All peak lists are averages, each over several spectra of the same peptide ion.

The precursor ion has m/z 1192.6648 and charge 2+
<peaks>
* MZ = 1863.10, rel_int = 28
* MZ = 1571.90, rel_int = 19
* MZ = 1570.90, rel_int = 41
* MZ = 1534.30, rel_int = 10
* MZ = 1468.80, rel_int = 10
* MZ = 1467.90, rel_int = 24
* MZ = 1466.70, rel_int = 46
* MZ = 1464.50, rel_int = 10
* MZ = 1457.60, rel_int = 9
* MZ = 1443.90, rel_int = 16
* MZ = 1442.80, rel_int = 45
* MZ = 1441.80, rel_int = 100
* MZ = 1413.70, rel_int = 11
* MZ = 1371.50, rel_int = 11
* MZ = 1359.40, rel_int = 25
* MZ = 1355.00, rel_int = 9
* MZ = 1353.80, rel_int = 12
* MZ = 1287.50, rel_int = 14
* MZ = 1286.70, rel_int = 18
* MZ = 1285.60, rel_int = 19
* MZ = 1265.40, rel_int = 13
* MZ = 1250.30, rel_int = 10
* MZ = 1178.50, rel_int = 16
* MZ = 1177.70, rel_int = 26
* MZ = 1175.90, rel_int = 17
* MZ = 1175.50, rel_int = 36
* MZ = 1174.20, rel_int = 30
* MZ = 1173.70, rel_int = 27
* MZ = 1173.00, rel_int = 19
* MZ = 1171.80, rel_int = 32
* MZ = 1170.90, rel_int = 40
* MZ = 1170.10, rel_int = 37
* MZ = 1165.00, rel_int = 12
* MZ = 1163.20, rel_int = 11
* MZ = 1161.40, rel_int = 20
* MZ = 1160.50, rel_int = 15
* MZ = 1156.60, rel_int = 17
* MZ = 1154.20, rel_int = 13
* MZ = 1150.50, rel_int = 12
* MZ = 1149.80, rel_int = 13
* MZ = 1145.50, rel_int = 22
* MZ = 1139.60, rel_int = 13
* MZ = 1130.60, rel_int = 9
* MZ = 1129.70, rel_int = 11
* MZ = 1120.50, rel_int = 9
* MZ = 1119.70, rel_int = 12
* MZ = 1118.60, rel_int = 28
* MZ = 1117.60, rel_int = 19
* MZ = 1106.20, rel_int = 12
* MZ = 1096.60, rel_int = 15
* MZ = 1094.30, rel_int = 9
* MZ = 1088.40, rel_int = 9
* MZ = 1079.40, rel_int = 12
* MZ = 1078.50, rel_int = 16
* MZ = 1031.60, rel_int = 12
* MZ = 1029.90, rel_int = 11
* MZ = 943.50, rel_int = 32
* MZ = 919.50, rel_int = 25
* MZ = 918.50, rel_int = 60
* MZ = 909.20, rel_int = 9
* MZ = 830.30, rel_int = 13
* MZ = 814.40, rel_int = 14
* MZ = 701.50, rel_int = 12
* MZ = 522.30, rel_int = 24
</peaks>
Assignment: VILFDIIEPAQNLPEGITFVR
Conf.: 90%
Calculated mass: 2383.3151 Da
Labelled peaks:
<peaks>
* MZ = 1863.10, rel_int = 28, ann = b17
* MZ = 1571.90, rel_int = 19, ann = y14 iso1
* MZ = 1570.90, rel_int = 41, ann = y14
* MZ = 1534.30, rel_int = 10, ann = ?
* MZ = 1468.80, rel_int = 10, ann = ?
* MZ = 1467.90, rel_int = 24, ann = ?
* MZ = 1466.70, rel_int = 46, ann = b13
* MZ = 1464.50, rel_int = 10, ann = ?
* MZ = 1457.60, rel_int = 9, ann = ?
* MZ = 1443.90, rel_int = 16, ann = ?
* MZ = 1442.80, rel_int = 45, ann = y13 iso1
* MZ = 1441.80, rel_int = 100, ann = y13
* MZ = 1413.70, rel_int = 11, ann = ?
* MZ = 1371.50, rel_int = 11, ann = ?
* MZ = 1359.40, rel_int = 25, ann = ?
* MZ = 1355.00, rel_int = 9, ann = b12 iso1
* MZ = 1353.80, rel_int = 12, ann = b12
* MZ = 1287.50, rel_int = 14, ann = ?
* MZ = 1286.70, rel_int = 18, ann = ?
* MZ = 1285.60, rel_int = 19, ann = ?
* MZ = 1265.40, rel_int = 13, ann = ?
* MZ = 1250.30, rel_int = 10, ann = ?
* MZ = 1178.50, rel_int = 16, ann = ?
* MZ = 1177.70, rel_int = 26, ann = ?
* MZ = 1175.90, rel_int = 17, ann = ?
* MZ = 1175.50, rel_int = 36, ann = ?
* MZ = 1174.20, rel_int = 30, ann = ?
* MZ = 1173.70, rel_int = 27, ann = ?
* MZ = 1173.00, rel_int = 19, ann = ?
* MZ = 1171.80, rel_int = 32, ann = ?
* MZ = 1170.90, rel_int = 40, ann = ?
* MZ = 1170.10, rel_int = 37, ann = ?
* MZ = 1165.00, rel_int = 12, ann = ?
* MZ = 1163.20, rel_int = 11, ann = ?
* MZ = 1161.40, rel_int = 20, ann = ?
* MZ = 1160.50, rel_int = 15, ann = ?
* MZ = 1156.60, rel_int = 17, ann = ?
* MZ = 1154.20, rel_int = 13, ann = ?
* MZ = 1150.50, rel_int = 12, ann = ?
* MZ = 1149.80, rel_int = 13, ann = ?
* MZ = 1145.50, rel_int = 22, ann = y10
* MZ = 1139.60, rel_int = 13, ann = ?
* MZ = 1130.60, rel_int = 9, ann = ?
* MZ = 1129.70, rel_int = 11, ann = ?
* MZ = 1120.50, rel_int = 9, ann = ?
* MZ = 1119.70, rel_int = 12, ann = ?
* MZ = 1118.60, rel_int = 28, ann = ?
* MZ = 1117.60, rel_int = 19, ann = ?
* MZ = 1106.20, rel_int = 12, ann = ?
* MZ = 1096.60, rel_int = 15, ann = ?
* MZ = 1094.30, rel_int = 9, ann = ?
* MZ = 1088.40, rel_int = 9, ann = ?
* MZ = 1079.40, rel_int = 12, ann = ?
* MZ = 1078.50, rel_int = 16, ann = ?
* MZ = 1031.60, rel_int = 12, ann = y9
* MZ = 1029.90, rel_int = 11, ann = ?
* MZ = 943.50, rel_int = 32, ann = b8
* MZ = 919.50, rel_int = 25, ann = y8 iso1
* MZ = 918.50, rel_int = 60, ann = y8
* MZ = 909.20, rel_int = 9, ann = ?
* MZ = 830.30, rel_int = 13, ann = ?
* MZ = 814.40, rel_int = 14, ann = b7
* MZ = 701.50, rel_int = 12, ann = b6
* MZ = 522.30, rel_int = 24, ann = y4
</peaks>

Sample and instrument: Source species: Rattus norvegicus. The fragmentation method was CID. Low-resolution MS/MS; allow 0.5 m/z on fragment masses.